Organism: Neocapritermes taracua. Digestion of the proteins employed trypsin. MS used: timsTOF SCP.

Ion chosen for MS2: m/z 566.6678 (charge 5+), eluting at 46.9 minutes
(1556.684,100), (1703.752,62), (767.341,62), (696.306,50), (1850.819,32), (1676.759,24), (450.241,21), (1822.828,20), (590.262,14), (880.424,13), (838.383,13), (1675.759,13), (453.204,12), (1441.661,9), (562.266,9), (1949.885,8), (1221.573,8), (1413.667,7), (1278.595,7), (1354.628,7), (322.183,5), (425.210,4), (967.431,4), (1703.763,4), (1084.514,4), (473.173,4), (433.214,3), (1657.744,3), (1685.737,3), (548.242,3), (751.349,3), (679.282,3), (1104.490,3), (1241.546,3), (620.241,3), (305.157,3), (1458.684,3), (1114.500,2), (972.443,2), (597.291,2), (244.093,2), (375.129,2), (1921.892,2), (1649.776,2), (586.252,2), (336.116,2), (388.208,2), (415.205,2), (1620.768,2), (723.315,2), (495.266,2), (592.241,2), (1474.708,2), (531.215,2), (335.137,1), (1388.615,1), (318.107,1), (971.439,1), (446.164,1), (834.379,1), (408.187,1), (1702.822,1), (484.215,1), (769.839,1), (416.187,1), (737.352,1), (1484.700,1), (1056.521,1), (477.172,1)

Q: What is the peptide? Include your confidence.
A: SDLHHPFHLHGYDFFVIAMDQFR
Confidence: 99%

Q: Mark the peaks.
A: y2-NH3 at 305.157, internal AMD at 318.107, y2 at 322.183, internal GYD at 336.116, internal MDQ at 375.129, internal LHH at 388.208, a4 at 425.210, y3-NH3 at 433.214, internal AMDQ at 446.164, y3 at 450.241, b4 at 453.204, internal HGYD at 473.173, internal PFHL at 495.266, y4-NH3 at 548.242, a5 at 562.266, b5 at 590.262, y5-NH3 at 679.282, y5 at 696.306, y6 at 767.341, b13-H2O 2+ at 769.839, b7 at 834.379, y7 at 880.424, b8 at 971.439, a9 at 1056.521, b9 at 1084.514, b10 at 1221.573, b11 at 1278.595, a12 at 1413.667, b12 at 1441.661, b13 at 1556.684, a14 at 1675.759, a14 isotope at 1676.759, b14-H2O at 1685.737, b14 at 1703.763, a15 at 1822.828, b15 at 1850.819, a16 at 1921.892, b16 at 1949.885